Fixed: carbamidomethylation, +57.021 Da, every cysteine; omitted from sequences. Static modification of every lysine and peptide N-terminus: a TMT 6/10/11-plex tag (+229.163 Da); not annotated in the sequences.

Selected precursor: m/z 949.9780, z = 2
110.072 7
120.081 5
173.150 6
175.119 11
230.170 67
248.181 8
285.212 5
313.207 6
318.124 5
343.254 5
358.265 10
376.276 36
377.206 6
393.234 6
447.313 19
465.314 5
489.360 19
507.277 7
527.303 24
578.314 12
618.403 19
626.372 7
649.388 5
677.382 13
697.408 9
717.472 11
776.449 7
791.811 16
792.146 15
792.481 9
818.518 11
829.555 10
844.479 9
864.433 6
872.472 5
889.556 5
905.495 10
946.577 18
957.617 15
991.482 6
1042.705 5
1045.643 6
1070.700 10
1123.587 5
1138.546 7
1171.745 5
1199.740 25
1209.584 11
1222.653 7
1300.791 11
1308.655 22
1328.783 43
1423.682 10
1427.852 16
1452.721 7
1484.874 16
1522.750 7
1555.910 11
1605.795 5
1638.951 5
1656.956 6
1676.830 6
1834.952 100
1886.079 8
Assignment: M(ox)VDVAFVCLGNICR, probable, 90%
Modifications: oxidation on M1; Molecular formula: C78[13C]4H136N21[15N]O23S3; Theoretical neutral mass: 1897.9415 Da; Share of listed intensity explained: 25%; Backbone bonds with an ion: 7 of 13; Protein: Low molecular weight protein-tyrosine-phosphatase PtpA (ptpA, P0C5D2); Protein positions: 1-14; Protein's organism: Staphylococcus aureus
Explained peaks:
175.119 y1
991.482 y8
1138.546 y9
1209.584 y10
1308.655 y11
1423.682 y12
1522.750 y13
377.206 b1
318.124 y2-NH3
527.303 b3-CH4SO
626.372 b4-CH4SO
697.408 b5-CH4SO
844.479 b6-CH4SO
120.081 immonium F
230.170 tag ion

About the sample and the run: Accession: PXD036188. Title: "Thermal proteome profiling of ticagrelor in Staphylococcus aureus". The material is from Staphylococcus aureus. Enzyme used for proteolysis: trypsin. Analysis was carried out on Q Exactive.